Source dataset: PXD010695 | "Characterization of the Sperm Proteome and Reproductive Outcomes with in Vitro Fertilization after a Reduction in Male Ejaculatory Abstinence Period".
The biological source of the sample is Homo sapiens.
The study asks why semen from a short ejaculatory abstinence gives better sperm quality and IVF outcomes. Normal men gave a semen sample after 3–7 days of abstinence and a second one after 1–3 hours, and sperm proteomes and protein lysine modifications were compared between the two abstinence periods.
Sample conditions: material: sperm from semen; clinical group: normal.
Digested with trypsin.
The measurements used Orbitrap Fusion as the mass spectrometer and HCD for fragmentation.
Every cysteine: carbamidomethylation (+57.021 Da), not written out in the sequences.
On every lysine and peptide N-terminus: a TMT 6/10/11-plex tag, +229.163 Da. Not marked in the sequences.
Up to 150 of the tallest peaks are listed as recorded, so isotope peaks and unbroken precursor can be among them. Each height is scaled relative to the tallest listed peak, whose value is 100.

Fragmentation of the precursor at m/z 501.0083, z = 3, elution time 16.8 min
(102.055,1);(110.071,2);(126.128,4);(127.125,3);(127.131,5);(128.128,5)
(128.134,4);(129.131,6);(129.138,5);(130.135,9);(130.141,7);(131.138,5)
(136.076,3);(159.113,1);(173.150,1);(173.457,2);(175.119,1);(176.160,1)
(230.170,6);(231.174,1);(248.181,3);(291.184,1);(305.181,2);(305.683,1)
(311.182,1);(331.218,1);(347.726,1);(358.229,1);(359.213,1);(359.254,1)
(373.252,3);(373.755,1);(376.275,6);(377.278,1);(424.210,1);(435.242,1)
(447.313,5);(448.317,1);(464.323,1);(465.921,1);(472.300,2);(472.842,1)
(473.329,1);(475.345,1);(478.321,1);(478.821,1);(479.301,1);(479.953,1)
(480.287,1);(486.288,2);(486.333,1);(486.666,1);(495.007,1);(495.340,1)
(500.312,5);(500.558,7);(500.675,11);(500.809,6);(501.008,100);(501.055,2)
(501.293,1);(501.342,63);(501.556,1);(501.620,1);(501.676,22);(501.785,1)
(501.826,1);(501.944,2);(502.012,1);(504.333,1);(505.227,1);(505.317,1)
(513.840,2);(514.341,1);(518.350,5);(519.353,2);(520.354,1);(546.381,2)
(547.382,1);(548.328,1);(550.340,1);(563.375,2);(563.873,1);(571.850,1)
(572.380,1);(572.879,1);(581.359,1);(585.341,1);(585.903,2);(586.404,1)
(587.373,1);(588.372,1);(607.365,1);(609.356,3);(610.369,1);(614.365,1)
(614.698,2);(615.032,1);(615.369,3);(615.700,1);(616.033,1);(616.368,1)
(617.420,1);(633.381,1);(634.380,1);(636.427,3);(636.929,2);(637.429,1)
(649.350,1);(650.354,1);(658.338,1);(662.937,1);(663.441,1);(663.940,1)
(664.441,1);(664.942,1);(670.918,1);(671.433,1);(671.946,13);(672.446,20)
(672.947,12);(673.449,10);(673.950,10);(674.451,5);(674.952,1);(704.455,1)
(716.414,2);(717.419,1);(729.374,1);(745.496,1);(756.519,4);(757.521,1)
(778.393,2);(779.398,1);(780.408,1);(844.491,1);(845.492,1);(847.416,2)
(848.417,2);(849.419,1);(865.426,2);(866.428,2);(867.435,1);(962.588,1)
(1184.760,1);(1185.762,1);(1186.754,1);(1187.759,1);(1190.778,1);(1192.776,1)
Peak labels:
376.275,y1 +K
475.345,y2 +V
546.381,y3 +A
756.519,y5 +PI
585.903,y7++ +GK
331.218,b1 +T
745.496,b3 +GK
373.252,b3++
478.321,b5++ +PI
513.840,b6++ +A
563.375,b7++ +V
495.007,prec-H2O+++
501.008,prec+++
230.170,tag ion
126.128,reporter ion
127.125,reporter ion
127.131,reporter ion
128.128,reporter ion
128.134,reporter ion
129.131,reporter ion
129.138,reporter ion
130.135,reporter ion
130.141,reporter ion
131.138,reporter ion
231.174,tag ion iso1
373.755,b3++ iso1
377.278,y1 iso1
478.821,b5++ iso1
495.340,prec-H2O+++ iso1
501.342,prec+++ iso1
501.676,prec+++ iso2
514.341,b6++ iso1
547.382,y3 iso1
563.873,b7++ iso1
586.404,y7++ iso1
757.521,y5 iso1
ID: TGKPIAVK (almost certain, 99%)
Modifications: only the fixed ones | Error: +1.5 ppm | Bonds covered: 5 of 7 | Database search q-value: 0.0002 | Protein: Cold shock domain-containing protein E1 (CSDE1, O75534) | Order not shown by the fragments: G2-K3, P4-I5